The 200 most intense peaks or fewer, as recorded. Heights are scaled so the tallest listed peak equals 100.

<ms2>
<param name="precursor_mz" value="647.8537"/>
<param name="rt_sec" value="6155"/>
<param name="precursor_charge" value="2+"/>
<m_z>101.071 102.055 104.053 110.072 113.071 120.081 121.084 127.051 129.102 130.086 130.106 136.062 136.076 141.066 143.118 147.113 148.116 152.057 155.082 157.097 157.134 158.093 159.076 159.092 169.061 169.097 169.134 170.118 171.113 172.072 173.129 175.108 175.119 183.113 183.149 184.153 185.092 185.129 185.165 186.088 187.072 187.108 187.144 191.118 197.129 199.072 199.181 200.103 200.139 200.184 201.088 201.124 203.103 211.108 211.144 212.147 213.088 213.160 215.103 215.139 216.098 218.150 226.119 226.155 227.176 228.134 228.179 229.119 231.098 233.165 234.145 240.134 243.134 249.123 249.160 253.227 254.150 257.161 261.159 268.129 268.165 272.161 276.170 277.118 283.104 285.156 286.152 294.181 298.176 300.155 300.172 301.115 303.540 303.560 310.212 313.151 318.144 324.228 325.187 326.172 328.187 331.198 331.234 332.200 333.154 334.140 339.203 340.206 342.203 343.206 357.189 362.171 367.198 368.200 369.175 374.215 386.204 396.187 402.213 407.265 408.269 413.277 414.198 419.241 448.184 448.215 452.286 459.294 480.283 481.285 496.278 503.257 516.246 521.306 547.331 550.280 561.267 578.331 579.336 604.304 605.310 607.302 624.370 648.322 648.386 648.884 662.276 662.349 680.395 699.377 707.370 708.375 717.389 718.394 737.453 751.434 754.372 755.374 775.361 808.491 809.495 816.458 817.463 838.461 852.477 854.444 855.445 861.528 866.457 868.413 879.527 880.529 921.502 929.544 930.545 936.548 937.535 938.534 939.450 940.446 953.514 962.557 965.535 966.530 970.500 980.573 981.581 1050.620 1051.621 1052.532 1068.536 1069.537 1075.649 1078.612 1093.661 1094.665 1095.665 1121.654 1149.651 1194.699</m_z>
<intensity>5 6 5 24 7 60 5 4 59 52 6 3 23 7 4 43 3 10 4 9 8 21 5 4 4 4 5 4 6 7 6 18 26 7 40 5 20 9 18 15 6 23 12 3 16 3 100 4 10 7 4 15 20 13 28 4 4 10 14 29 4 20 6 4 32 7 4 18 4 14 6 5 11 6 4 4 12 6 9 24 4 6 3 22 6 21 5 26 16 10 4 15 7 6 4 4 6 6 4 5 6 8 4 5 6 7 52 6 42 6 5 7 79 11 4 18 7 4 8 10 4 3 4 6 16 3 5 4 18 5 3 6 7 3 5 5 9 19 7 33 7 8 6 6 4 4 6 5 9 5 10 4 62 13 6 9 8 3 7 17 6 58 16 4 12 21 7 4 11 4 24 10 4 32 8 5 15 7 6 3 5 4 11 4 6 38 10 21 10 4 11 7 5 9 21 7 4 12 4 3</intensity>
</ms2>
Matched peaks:
  147.11 y1
  294.18 y2
  407.27 y3
  521.31 y4
  578.33 y5
  707.37 y6
  854.44 y7
  953.51 y8
  1068.54 y9
  227.18 b2
  342.20 b3
  717.39 b6
  129.10 y1-H2O
  130.09 y1-NH3
  276.17 y2-H2O
  699.38 b6-H2O
  199.18 a2
  283.10 internal EGN-H2O
  285.16 internal GNI
  301.12 internal EGN
  328.19 internal LDV
  334.14 internal FEG
  362.17 internal DVF
  414.20 internal EGNI
  448.18 internal FEGN
  102.06 imm(E)
  120.08 imm(F)
  121.08 imm(F) isotope
  130.11 y1-H2O isotope
  148.12 y1 isotope
  200.18 a2 isotope
  228.18 b2 isotope
  343.21 b3 isotope
  408.27 y3 isotope
  579.34 y5 isotope
  708.38 y6 isotope
  718.39 b6 isotope
  855.45 y7 isotope
  1069.54 y9 isotope
Candidates:
* LLDVFEGNIFK	99%
Modified residues: none
Molecular formula: C62H95N13O17
Bonds covered: 9 of 10
Measured neutral mass: 1293.693 Da
Order not shown by the fragments: none

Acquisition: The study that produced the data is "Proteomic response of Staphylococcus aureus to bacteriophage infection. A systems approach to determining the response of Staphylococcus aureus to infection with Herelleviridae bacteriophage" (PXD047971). The sample was prepared from Staphylococcus aureus. Sample details: strain: SA191REV (sequence type 239); material: cells; medium: LB. Digestion enzyme: trypsin. The data come from Q Exactive HF.